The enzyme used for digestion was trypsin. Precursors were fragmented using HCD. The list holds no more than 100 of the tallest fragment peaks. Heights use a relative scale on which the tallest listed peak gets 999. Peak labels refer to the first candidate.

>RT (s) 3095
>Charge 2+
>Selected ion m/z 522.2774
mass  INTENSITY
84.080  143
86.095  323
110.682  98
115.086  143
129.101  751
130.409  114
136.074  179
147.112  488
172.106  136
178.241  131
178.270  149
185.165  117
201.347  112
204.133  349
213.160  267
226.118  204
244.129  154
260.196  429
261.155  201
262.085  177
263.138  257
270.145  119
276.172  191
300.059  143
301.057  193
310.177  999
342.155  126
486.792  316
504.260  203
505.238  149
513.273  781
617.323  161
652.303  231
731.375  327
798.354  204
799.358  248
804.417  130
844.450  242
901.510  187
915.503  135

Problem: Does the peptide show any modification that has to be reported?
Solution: No, there is none to report.

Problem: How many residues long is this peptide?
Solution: Length: 9 residues.

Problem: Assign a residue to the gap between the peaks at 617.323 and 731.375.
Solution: It works out to 114.052, which fits asparagine (N) (residue mass 114.043).

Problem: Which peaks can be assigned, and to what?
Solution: y1 +K at 147.112 | y2 +N at 261.155 | y5 +NEL at 617.323 | y6 +N at 731.375 | y7 +I at 844.450 | y1-H2O at 129.101 | y2-NH3 at 244.129 | b6-H2O at 652.303 | a2 at 172.106 | p-H2O 2+ at 513.273 | imm. K-NH3 at 84.080 | imm. L/I at 86.095

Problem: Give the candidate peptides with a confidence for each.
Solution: QAINNELNK (prob. 0.99)

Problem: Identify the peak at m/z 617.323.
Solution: It is y5 at m/z 617.323: the last 5 residues (NELNK), charge 1+.

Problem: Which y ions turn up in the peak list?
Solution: y1, y2, y5, y6 and y7.